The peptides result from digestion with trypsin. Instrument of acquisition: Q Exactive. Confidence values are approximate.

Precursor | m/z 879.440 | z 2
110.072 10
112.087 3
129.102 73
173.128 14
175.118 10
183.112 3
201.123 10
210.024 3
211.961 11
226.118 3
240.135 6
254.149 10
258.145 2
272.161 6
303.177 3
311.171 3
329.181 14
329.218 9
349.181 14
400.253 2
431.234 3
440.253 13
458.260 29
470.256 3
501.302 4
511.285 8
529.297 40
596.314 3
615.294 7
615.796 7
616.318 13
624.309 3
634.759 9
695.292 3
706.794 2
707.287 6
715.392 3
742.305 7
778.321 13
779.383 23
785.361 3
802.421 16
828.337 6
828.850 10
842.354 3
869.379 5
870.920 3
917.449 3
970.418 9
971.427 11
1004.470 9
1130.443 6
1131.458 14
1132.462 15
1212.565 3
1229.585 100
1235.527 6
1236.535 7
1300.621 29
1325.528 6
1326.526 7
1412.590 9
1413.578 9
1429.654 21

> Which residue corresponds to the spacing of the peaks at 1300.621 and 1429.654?
They sit 129.033 apart, and that matches glutamate (E) (residue mass 129.043).

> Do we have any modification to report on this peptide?
The answer is no.

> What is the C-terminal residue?
It is arginine (R).

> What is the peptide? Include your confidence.
1. SLKEAPQSDSVGQQAGR (prob. 0.99)

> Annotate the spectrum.
* 175.12 = y1
* 303.18 = y3
* 431.23 = y4
* 616.32 = y6
* 715.39 = y7
* 802.42 = y8
* 917.45 = y9
* 1004.47 = y10
* 1229.59 = y12
* 615.29 = y12++
* 1300.62 = y13
* 1429.65 = y14
* 779.38 = y15++
* 201.12 = b2
* 329.22 = b3
* 458.26 = b4
* 529.30 = b5
* 1212.57 = y12-NH3
* 183.11 = b2-H2O
* 440.25 = b4-H2O
* 511.29 = b5-H2O
* 173.13 = a2
* 501.30 = a5
* 870.92 = prec-NH3++
* 226.12 = int. PQ
* 240.14 = int. KE-H2O
* 258.15 = int. KE
* 311.17 = int. KEA-H2O
* 329.18 = int. KEA
* 112.09 = R-NH3 immonium
* 615.80 = y12++ M+1

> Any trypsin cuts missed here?
1 in total, after K3.

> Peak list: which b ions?
b2, b3, b4 and b5.